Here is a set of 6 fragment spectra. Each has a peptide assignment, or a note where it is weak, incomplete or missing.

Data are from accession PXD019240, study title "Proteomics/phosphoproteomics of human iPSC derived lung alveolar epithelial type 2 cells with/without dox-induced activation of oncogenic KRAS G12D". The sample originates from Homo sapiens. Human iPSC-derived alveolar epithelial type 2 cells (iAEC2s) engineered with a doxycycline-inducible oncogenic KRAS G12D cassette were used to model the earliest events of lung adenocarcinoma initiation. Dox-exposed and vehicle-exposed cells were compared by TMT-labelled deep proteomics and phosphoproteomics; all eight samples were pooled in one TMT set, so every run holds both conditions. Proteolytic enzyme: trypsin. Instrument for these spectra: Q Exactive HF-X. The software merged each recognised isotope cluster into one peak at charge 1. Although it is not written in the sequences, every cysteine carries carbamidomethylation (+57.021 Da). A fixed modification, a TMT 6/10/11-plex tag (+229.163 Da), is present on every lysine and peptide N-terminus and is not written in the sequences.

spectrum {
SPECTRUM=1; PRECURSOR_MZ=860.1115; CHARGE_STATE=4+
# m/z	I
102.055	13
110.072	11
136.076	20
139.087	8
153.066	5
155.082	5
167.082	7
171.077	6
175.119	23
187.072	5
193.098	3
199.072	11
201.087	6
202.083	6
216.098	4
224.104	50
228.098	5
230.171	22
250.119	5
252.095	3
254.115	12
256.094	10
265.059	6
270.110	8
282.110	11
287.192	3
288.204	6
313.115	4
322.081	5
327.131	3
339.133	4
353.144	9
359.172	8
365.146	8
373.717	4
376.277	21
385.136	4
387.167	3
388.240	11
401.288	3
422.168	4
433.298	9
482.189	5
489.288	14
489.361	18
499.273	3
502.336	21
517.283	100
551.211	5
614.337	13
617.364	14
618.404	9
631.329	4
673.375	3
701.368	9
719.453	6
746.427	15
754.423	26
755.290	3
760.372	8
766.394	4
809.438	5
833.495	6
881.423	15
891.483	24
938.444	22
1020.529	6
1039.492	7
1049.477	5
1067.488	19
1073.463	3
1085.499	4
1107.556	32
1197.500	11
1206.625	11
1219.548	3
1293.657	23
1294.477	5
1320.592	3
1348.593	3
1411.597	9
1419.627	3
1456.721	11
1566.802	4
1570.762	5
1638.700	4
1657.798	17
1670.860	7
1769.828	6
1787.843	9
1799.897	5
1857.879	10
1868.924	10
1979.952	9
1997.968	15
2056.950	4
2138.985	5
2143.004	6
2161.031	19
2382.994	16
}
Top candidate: GTEPST[Phospho]DGETS[Phospho]EAESNYSVSEHHDTILR
Reliability: possible, 50%
Other possibilities: GTEPST[Phospho]DGET[Phospho]SEAESNYSVSEHHDTILR, unlikely, 35%; GTEPSTDGET[Phospho]S[Phospho]EAESNYSVSEHHDTILR, unlikely, 10%
Too few site-determining ions to place the modification firmly.
Assigned peaks for the first candidate: 175.119 (y1+) | 288.204 (y2+) | 401.288 (y3+) | 502.336 (y4+) | 617.364 (y5+) | 754.423 (y6+) | 891.483 (y7+) | 1020.529 (y8+) | 1107.556 (y9+) | 1206.625 (y10+) | 1293.657 (y11+) | 1456.721 (y12+) | 1570.762 (y13+) | 1657.798 (y14+) | 1857.879 (y16+) | 287.192 (b1+) | 388.240 (b2+) | 517.283 (b3+) | 614.337 (b4+) | 701.368 (b5+) | 1769.828 (y15-NH3+) | 499.273 (b3-H2O+) | 1085.499 (b9-H3PO4+) | 489.288 (a3+) | 673.375 (a5+) | 187.072 (internal GE) | 201.087 (internal EA) | 202.083 (internal SN) | 365.146 (internal SNY) | 102.055 (imm(E)) | 110.072 (imm(H)) | 136.076 (imm(Y)) | 230.171 (tag ion)

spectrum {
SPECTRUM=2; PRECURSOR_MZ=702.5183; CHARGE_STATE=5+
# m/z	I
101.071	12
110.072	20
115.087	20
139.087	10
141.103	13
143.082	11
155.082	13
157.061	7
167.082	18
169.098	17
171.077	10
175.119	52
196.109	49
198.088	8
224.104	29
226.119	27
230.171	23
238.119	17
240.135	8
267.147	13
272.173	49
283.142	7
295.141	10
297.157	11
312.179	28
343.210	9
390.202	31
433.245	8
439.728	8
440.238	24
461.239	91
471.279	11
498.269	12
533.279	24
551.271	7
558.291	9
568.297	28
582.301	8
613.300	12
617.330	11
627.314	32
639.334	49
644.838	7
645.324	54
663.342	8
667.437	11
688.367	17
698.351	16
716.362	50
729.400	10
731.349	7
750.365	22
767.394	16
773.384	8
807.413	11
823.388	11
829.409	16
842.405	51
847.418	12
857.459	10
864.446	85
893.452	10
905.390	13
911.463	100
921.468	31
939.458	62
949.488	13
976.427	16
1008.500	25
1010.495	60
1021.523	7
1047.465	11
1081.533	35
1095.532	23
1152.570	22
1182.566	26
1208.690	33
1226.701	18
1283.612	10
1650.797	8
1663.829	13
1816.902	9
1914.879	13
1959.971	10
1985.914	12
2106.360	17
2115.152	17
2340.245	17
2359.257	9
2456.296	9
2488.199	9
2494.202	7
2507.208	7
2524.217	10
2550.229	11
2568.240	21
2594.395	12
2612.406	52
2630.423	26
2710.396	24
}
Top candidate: CAPSAGS[Phospho]PAAAVGRES[Phospho]PGAAATSSSGPQAQQHR
Reliability: confident, 99%
Other possibilities: none close
Assigned peaks: 175.119 (y1+) | 312.179 (y2+) | 440.238 (y3+) | 568.297 (y4+) | 639.334 (y5+) | 767.394 (y6+) | 864.446 (y7+) | 921.468 (y8+) | 1008.500 (y9+) | 1095.532 (y10+) | 1182.566 (y11+) | 1283.612 (y12+) | 1650.797 (y17+) | 390.202 (b1+) | 461.239 (b2+) | 558.291 (b3+) | 645.324 (b4+) | 716.362 (b5+) | 773.384 (b6+) | 551.271 (y4-NH3+) | 750.365 (y6-NH3+) | 847.418 (y7-NH3+) | 627.314 (b4-H2O+) | 698.351 (b5-H2O+) | 842.405 (b7-H3PO4+) | 939.458 (b8-H3PO4+) | 1010.495 (b9-H3PO4+) | 1081.533 (b10-H3PO4+) | 1152.570 (b11-H3PO4+) | 1914.879 (b18-H3PO4+) | 1985.914 (b19-H3PO4+) | 433.245 (a2+) | 617.330 (a4+) | 688.367 (a5+) | 115.087 (internal AA-CO) | 141.103 (internal AP-CO) | 143.082 (internal AA) | 155.082 (internal PG) | 169.098 (internal AP) | 226.119 (internal PQ) | 240.135 (internal PAA) | 283.142 (internal GPQ) | 297.157 (internal PQA) | 101.071 (imm(Q)) | 110.072 (imm(H)) | 230.171 (tag ion)

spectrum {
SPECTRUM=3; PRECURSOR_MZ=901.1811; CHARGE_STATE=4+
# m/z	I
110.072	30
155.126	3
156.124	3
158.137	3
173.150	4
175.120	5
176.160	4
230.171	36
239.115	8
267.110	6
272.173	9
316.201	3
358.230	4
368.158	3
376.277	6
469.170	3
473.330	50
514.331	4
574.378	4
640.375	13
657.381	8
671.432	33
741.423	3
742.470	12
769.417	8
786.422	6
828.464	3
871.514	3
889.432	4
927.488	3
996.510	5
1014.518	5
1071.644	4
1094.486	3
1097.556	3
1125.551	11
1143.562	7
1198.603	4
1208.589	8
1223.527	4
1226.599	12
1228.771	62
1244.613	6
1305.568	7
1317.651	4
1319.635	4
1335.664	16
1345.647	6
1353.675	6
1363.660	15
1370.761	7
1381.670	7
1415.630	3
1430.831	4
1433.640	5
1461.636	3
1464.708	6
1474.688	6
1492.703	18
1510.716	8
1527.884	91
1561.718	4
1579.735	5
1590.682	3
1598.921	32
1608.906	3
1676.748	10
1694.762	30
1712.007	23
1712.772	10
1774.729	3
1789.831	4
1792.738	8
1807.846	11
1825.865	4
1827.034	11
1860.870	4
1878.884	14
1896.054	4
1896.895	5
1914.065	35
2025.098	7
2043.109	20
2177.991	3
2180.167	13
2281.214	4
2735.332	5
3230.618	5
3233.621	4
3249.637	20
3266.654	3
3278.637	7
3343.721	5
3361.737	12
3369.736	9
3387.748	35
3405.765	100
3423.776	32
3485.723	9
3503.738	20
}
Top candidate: QRGS[Phospho]ETGSETHES[Phospho]DLAPSDKEAPTPK
Reliability: probable, 85%
Other possibilities: QRGSET[Phospho]GSETHES[Phospho]DLAPSDKEAPTPK, unlikely, 10%
Too few site-determining ions to place the modification firmly.
Assigned peaks for the first candidate: 376.277 (y1+) | 473.330 (y2+) | 574.378 (y3+) | 671.432 (y4+) | 742.470 (y5+) | 871.514 (y6+) | 1228.771 (y7+) | 1430.831 (y9+) | 1527.884 (y10+) | 1598.921 (y11+) | 1712.007 (y12+) | 1827.034 (y13+) | 1317.651 (y20++) | 2735.332 (y21+) | 358.230 (b1+) | 514.331 (b2+) | 1896.054 (y14-H3PO4+) | 2025.098 (y15-H3PO4+) | 640.375 (b4-H3PO4+) | 769.417 (b5-H3PO4+) | 927.488 (b7-H3PO4+) | 1014.518 (b8-H3PO4+) | 1094.486 (b8-H2O+) | 1143.562 (b9-H3PO4+) | 1223.527 (b9-H2O+) | 1244.613 (b10-H3PO4+) | 1381.670 (b11-H3PO4+) | 1461.636 (b11-H2O+) | 1510.716 (b12-H3PO4+) | 1590.682 (b12-H2O+) | 1792.738 (b14-H3PO4+) | 368.158 (internal ETH) | 657.381 (internal PSDK) | 786.422 (internal PSDKE) | 110.072 (imm(H)) | 230.171 (tag ion)

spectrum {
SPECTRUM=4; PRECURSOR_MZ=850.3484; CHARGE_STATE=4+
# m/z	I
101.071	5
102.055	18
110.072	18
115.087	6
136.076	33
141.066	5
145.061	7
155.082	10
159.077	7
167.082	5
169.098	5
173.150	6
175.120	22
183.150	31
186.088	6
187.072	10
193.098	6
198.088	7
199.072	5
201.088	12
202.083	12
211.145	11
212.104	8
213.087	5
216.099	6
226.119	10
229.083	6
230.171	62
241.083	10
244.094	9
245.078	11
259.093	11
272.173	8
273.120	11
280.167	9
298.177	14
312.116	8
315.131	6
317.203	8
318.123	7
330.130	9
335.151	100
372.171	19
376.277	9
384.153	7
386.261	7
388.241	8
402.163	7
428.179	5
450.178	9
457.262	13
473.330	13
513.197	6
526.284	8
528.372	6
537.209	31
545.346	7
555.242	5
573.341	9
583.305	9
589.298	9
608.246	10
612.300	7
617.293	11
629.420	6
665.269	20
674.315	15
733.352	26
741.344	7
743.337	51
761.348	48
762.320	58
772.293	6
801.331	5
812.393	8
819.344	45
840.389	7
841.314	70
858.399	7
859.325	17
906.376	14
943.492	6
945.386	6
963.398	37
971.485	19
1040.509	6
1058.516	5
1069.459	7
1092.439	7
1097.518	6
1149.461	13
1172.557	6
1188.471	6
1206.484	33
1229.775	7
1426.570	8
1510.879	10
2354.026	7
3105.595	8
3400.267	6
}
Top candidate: SAS[Phospho]CGSPLSGGAEEASGGTGYGGEGSGPGASDCR
Reliability: confident, 99%
Other possibilities: none close
Assigned peaks: 175.120 (y1+) | 335.151 (y2+) | 450.178 (y3+) | 537.209 (y4+) | 608.246 (y5+) | 665.269 (y6+) | 762.320 (y7+) | 819.344 (y8+) | 906.376 (y9+) | 963.398 (y10+) | 1092.439 (y11+) | 1149.461 (y12+) | 1206.484 (y13+) | 1426.570 (y15+) | 317.203 (b1+) | 388.241 (b2+) | 555.242 (b3+) | 772.293 (b5+) | 859.325 (b6+) | 1069.459 (b8+) | 318.123 (y2-NH3+) | 801.331 (y8-H2O+) | 945.386 (y10-H2O+) | 1188.471 (y13-H2O+) | 457.262 (b3-H3PO4+) | 617.293 (b4-H3PO4+) | 674.315 (b5-H3PO4+) | 761.348 (b6-H3PO4+) | 841.314 (b6-H2O+) | 858.399 (b7-H3PO4+) | 971.485 (b8-H3PO4+) | 1058.516 (b9-H3PO4+) | 1172.557 (b11-H3PO4+) | 141.066 (internal AS-H2O) | 145.061 (internal GS) | 155.082 (internal GP) | 159.077 (internal AS) | 183.150 (internal PL-CO) | 186.088 (internal GGA) | 187.072 (internal GE) | 198.088 (internal ASG-H2O) | 201.088 (internal AE) | 202.083 (internal SGG) | 211.145 (internal PL) | 212.104 (internal GPG) | 216.099 (internal ASG) | 226.119 (internal PGA) | 241.083 (internal EE-H2O) | 244.094 (internal GGE) | 259.093 (internal EE) | 273.120 (internal SGGA) | 280.167 (internal SPL-H2O) | 298.177 (internal SPL) | 315.131 (internal GGAE) | 330.130 (internal AEE) | 428.179 (internal PGASD) | 102.055 (imm(E)) | 136.076 (imm(Y)) | 230.171 (tag ion)

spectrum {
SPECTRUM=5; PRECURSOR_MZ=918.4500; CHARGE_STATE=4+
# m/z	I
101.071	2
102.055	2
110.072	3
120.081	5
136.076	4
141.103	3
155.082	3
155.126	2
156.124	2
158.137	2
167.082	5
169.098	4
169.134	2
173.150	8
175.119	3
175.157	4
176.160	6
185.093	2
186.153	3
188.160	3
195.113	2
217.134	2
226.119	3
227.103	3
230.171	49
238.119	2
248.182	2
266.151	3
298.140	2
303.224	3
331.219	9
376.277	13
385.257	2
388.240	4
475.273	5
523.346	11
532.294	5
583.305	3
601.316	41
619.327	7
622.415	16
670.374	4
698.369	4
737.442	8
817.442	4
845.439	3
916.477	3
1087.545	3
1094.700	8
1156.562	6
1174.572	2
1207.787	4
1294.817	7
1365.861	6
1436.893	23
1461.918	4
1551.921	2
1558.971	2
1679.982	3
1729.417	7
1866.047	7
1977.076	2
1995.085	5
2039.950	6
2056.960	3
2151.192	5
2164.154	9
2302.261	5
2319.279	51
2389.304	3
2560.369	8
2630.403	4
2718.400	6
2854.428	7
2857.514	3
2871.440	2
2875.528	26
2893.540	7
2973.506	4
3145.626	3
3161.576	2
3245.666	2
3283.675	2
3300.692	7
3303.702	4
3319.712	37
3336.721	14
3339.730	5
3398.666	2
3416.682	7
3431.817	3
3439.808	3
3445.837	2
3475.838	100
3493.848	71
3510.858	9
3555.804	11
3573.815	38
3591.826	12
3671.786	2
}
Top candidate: TGSGS[Phospho]PFAGNS[Phospho]PAREGEQDAASLKDVFK
Reliability: confident, 99%
Other possibilities: none close
Assigned peaks: 376.277 (y1+) | 523.346 (y2+) | 622.415 (y3+) | 737.442 (y4+) | 1094.700 (y5+) | 1207.787 (y6+) | 1294.817 (y7+) | 1365.861 (y8+) | 1436.893 (y9+) | 1551.921 (y10+) | 1679.982 (y11+) | 1866.047 (y13+) | 1995.085 (y14+) | 2151.192 (y15+) | 2319.279 (y17+) | 331.219 (b1+) | 388.240 (b2+) | 475.273 (b3+) | 532.294 (b4+) | 1977.076 (y14-H2O+) | 2302.261 (y17-NH3+) | 2630.403 (y21-H3PO4+) | 601.316 (b5-H3PO4+) | 698.369 (b6-H3PO4+) | 845.439 (b7-H3PO4+) | 916.477 (b8-H3PO4+) | 1087.545 (b10-H3PO4+) | 303.224 (a1+) | 101.071 (imm(Q)) | 102.055 (imm(E)) | 120.081 (imm(F)) | 230.171 (tag ion)

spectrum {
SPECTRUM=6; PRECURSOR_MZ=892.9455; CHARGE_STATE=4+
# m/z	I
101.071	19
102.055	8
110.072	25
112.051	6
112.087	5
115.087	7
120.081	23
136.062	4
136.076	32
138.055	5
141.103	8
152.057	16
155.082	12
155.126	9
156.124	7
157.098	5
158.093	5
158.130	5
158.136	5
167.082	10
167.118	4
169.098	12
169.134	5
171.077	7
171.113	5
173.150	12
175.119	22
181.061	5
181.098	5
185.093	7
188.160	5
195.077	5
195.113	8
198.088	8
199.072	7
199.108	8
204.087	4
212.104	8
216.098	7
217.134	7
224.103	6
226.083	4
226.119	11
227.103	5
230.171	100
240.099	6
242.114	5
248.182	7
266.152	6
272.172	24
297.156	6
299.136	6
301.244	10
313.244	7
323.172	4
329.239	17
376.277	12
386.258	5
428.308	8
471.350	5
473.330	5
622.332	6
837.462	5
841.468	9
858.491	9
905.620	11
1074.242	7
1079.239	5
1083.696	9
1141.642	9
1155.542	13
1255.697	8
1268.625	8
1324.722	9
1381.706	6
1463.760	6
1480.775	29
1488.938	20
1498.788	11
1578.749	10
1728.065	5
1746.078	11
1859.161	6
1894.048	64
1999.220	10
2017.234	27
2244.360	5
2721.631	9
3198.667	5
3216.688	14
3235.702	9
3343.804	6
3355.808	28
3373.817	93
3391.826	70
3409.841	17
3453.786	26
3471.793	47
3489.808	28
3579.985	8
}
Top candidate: VVSQSQPGSRS[Phospho]SS[Phospho]PGKLLGSGYGGLTGGSSR
Reliability: possible, 40%
Other possibilities: VVSQSQPGSRSS[Phospho]S[Phospho]PGKLLGSGYGGLTGGSSR, unlikely, 25%; VVSQSQPGSRS[Phospho]S[Phospho]SPGKLLGSGYGGLTGGSSR, unlikely, 10%; VVSQSQPGS[Phospho]RSSS[Phospho]PGKLLGSGYGGLTGGSSR, unlikely, 5%
Too few site-determining ions to place the modification firmly.
Assigned peaks for the first candidate: 175.119 (y1+) | 1155.542 (y13+) | 1268.625 (y14+) | 1381.706 (y15+) | 329.239 (b1+) | 428.308 (b2+) | 858.491 (b6+) | 1255.697 (b10+) | 158.093 (y1-NH3+) | 841.468 (b6-NH3+) | 1324.722 (b11-H3PO4+) | 1578.749 (b13-H3PO4+) | 301.244 (a1+) | 101.071 (imm(Q)) | 112.087 (imm(R-NH3)) | 136.076 (imm(Y)) | 230.171 (tag ion)